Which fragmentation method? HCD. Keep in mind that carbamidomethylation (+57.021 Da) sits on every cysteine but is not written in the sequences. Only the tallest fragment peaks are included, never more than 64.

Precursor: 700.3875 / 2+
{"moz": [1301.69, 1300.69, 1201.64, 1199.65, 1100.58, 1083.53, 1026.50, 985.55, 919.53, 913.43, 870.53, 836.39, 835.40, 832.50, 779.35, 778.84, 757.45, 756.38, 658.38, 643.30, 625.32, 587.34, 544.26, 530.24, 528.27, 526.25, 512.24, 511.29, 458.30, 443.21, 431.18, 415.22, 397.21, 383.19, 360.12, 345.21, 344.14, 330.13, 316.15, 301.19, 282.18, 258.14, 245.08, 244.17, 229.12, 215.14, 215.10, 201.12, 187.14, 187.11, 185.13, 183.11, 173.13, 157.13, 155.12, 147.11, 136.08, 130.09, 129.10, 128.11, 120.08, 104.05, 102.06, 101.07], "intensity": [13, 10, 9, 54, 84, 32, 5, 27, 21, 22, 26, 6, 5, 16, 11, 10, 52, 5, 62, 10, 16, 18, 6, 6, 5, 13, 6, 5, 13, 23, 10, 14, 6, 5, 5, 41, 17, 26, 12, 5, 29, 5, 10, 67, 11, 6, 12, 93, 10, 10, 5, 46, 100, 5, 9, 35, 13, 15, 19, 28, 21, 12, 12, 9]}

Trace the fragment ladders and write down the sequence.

Since the precursor at m/z 700.3875 has charge 2+, its neutral mass is 1398.760 Da.

We read the y series from the C-terminus, starting from water plus a proton (19.018):
y1 147.11: +128.09 = K
y2 244.17: +97.06 = P
y3 345.21: +101.04 = T
y4 458.30: +113.09 = L/I
y5 587.34: +129.04 = E
y6 658.38: +71.04 = A
y7 757.45: +99.07 = V
y8 870.53: +113.08 = L/I
y9 985.55: +115.02 = D
y10 1100.58: +115.03 = D
y11 1199.65: +99.07 = V
y12 1300.69: +101.04 = T
What remains between the final y ion and the whole peptide (MH+)? 99.08 = V

From the N-terminus, the b series, with one proton (1.007) as its origin:
b2 201.12: +200.11 = a gap that may be L/I + S, or T + V (this step gives no order)
b4 415.22: +214.10 = a gap that may be D + V (this step gives no order)
b5 530.24: +115.02 = D

matched_peptide = VTVDDLVAEITPK; calculated_mass = 1398.761 Da. These steps cannot tell L from I.

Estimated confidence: 99%
Fragment annotation: 147.11 -> y1 +K, 244.17 -> y2 +P, 345.21 -> y3 +T, 458.30 -> y4 +I, 587.34 -> y5 +E, 658.38 -> y6 +A, 757.45 -> y7 +V, 870.53 -> y8 +L, 985.55 -> y9 +D, 1100.58 -> y10 +D, 1199.65 -> y11 +V, 1300.69 -> y12 +T, 201.12 -> b2 +VT, 415.22 -> b4 +VD, 530.24 -> b5 +D, 129.10 -> y1-H2O, 130.09 -> y1-NH3, 183.11 -> b2-H2O, 282.18 -> b3-H2O, 397.21 -> b4-H2O, 512.24 -> b5-H2O, 625.32 -> b6-H2O, 173.13 -> a2, 187.11 -> internal VD-CO, 187.14 -> internal IT-CO, 215.10 -> internal VD, 215.14 -> internal IT, 229.12 -> internal DL, 316.15 -> internal TVD, 330.13 -> internal VDD, 344.14 -> internal DDL, 431.18 -> internal TVDD, 443.21 -> internal VDDL, 102.06 -> E immonium, 1301.69 -> y12 13C